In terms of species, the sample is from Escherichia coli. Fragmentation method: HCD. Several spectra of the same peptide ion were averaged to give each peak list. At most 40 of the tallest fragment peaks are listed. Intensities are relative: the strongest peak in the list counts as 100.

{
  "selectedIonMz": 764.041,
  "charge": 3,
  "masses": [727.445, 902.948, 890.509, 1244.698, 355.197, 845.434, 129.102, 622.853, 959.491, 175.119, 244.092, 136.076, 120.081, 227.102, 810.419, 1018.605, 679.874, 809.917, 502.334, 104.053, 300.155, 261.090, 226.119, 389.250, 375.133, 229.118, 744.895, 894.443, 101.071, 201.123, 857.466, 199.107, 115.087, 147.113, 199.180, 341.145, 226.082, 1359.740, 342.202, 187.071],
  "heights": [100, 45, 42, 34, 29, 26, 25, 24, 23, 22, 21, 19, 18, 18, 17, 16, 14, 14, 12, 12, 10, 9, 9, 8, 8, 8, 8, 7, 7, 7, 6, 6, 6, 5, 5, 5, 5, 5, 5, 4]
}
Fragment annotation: 175.119 -> y1 | 389.250 -> y3 | 502.334 -> y4 | 727.445 -> y6 | 890.509 -> y7 | 1018.605 -> y8 | 1244.698 -> y10 | 622.853 -> y10^2 | 894.443 -> y15-H2O^2 | 187.071 -> internal DA | 199.107 -> internal PE-CO | 201.123 -> internal LD-CO | 226.119 -> internal PQ | 227.102 -> internal PE | 229.118 -> internal LD | 261.090 -> internal ME | 300.155 -> internal LDA | 342.202 -> internal LLD | 355.197 -> internal PEK | 101.071 -> imm. Q | 104.053 -> imm. M | 136.076 -> imm. Y
ID: E[Glu->pyro-Glu]M[Oxidation]LLDAMEN[Deamidated]PEKYPQLTIR, 80%; alternatively E[Glu->pyro-Glu]MLLDAM[Oxidation]EN[Deamidated]PEKYPQLTIR, 20%
These differ only in where the modification sits.
Protein: Formate acetyltransferase 1 (pflB, P09373) | Protein positions: 714-732